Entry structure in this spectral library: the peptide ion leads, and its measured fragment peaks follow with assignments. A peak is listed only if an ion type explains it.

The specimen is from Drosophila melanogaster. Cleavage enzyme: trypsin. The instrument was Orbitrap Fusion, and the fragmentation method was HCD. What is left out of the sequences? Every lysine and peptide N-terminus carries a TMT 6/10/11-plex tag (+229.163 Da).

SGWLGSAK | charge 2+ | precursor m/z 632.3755
peak(159.092, 29) [Imm-W]
peak(230.170, 999) [cleaved tag]
peak(244.108, 22) [internal GW]
peak(289.207, 125) [a1]
peak(317.202, 235) [b1]
peak(344.213, 16) [y5-NH3++]
peak(346.229, 55) [a2]
peak(356.213, 16) [b2-H2O]
peak(374.223, 296) [b2]
peak(376.276, 357) [y1]
peak(429.302, 15) [y2-H2O]
peak(447.313, 206) [y2]
peak(516.335, 19) [y3-H2O]
peak(532.308, 427) [a3]
peak(534.345, 189) [y3]
peak(560.303, 589) [b3]
peak(573.355, 17) [y4-H2O]
peak(591.367, 728) [y4]
peak(623.372, 110) [prec-H2O++]
peak(645.393, 116) [a4]
peak(673.387, 334) [b4]
peak(704.451, 395) [y5]
peak(730.409, 169) [b5]
peak(789.447, 79) [a6]
peak(799.431, 30) [b6-H2O]
peak(817.441, 192) [b6]
peak(860.483, 48) [a7]
peak(870.467, 32) [b7-H2O]
peak(888.478, 110) [b7]
peak(890.530, 101) [y6]
peak(947.551, 204) [y7]
Confidence in the match: almost certain, 99%

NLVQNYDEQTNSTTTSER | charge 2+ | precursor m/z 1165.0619
peak(136.076, 22) [Imm-Y]
peak(158.092, 44) [y1-NH3]
peak(175.119, 251) [y1]
peak(189.087, 21) [internal ST]
peak(217.082, 31) [internal SE]
peak(230.170, 443) [cleaved tag]
peak(243.109, 19) [internal QN]
peak(245.077, 24) [internal DE]
peak(287.135, 33) [y2-NH3]
peak(304.161, 46) [y2]
peak(316.218, 190) [a1]
peak(344.213, 999) [b1]
peak(373.135, 19) [internal DEQ]
peak(374.166, 44) [y3-NH3]
peak(391.193, 70) [y3]
peak(429.302, 482) [a2]
peak(457.297, 920) [b2]
peak(475.215, 34) [y4-NH3]
peak(492.241, 82) [y4]
peak(528.370, 145) [a3]
peak(539.338, 28) [b3-NH3]
peak(556.365, 615) [b3]
peak(576.261, 17) [y5-NH3]
peak(593.288, 82) [y5]
peak(656.429, 61) [a4]
peak(667.397, 17) [b4-NH3]
peak(684.424, 315) [b4]
peak(694.336, 68) [y6]
peak(770.472, 44) [a5]
peak(781.368, 103) [y7]
peak(781.434, 23) [b5-NH3]
peak(798.467, 204) [b5]
peak(878.384, 46) [y8-NH3]
peak(895.411, 80) [y8]
peak(933.536, 38) [a6]
peak(961.530, 87) [b6]
peak(996.458, 89) [y9]
peak(1059.530, 53) [b7-NH3]
peak(1076.556, 184) [b7]
peak(1106.507, 22) [y10-H2O]
peak(1107.495, 35) [y10-NH3]
peak(1124.517, 122) [y10]
peak(1156.051, 21) [prec-H2O++]
peak(1156.548, 86) [prec-NH3++]
peak(1157.048, 153) [prec-NH3++ isotope]
peak(1188.573, 23) [b8-NH3]
peak(1205.599, 79) [b8]
peak(1235.549, 79) [y11-H2O]
peak(1253.559, 319) [y11]
peak(1333.657, 39) [b9]
peak(1334.660, 41) [b9 isotope]
peak(1351.564, 29) [y12-NH3]
peak(1368.586, 85) [y12]
peak(1531.646, 53) [y13]
peak(1532.648, 70) [y13 isotope]
peak(1628.668, 36) [y14-NH3]
peak(1629.670, 39) [y14-NH3 isotope]
peak(1645.692, 69) [y14]
peak(1646.694, 91) [y14 isotope]
peak(1755.741, 25) [y15-H2O]
peak(1756.733, 68) [y15-NH3]
peak(1757.729, 80) [y15-NH3 isotope]
peak(1773.750, 52) [y15]
peak(1774.753, 83) [y15 isotope]
peak(1872.818, 42) [y16]
peak(1873.820, 64) [y16 isotope]
Confidence in the match: almost certain, 99%